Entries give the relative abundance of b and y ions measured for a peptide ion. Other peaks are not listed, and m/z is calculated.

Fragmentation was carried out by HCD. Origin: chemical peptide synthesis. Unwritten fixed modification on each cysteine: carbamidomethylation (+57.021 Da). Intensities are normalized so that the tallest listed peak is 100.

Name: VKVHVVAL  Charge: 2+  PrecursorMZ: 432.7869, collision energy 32
132.102 / 97 y1; 203.139 / 93 y2
228.171 / 10 b2; 232.653 / 6 b4++
282.187 / 31 b5++; 302.207 / 3 y3
327.239 / 10 b3; 331.721 / 27 b6++
367.240 / 14 b7++; 383.253 / 5 y7++
401.276 / 3 y4; 464.298 / 85 b4
538.335 / 8 y5; 563.366 / 100 b5
637.403 / 7 y6; 662.435 / 32 b6
733.472 / 23 b7; 765.498 / 13 y7

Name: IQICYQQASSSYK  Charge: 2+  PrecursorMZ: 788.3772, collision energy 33
147.113 / 6 y1; 242.150 / 100 b2
310.176 / 7 y2; 355.234 / 11 b3
397.208 / 8 y3; 484.240 / 12 y4
515.265 / 3 b4; 571.272 / 24 y5
611.264 / 2 y10++; 642.309 / 25 y6
770.368 / 21 y7; 898.427 / 19 y8
1061.490 / 34 y9; 1221.521 / 45 y10
1334.604 / 42 y11

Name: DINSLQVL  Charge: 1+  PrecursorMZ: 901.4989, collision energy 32
132.102 / 28 y1; 229.118 / 28 b2
231.170 / 5 y2; 343.161 / 41 b3
359.229 / 15 y3; 430.193 / 100 b4
543.277 / 48 b5; 671.336 / 36 b6
770.404 / 21 b7

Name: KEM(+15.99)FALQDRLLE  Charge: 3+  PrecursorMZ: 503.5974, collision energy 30
148.060 / 92 y1; 258.145 / 5 b2
261.145 / 11 y2; 276.628 / 3 b4++
312.147 / 19 b5++; 368.689 / 3 b6++
405.180 / 16 b3; 530.330 / 13 y4
552.249 / 62 b4; 568.282 / 54 b9++
623.286 / 92 b5; 624.824 / 67 b10++
645.357 / 88 y5; 681.366 / 31 b11++
736.370 / 23 b6; 773.415 / 100 y6
886.499 / 24 y7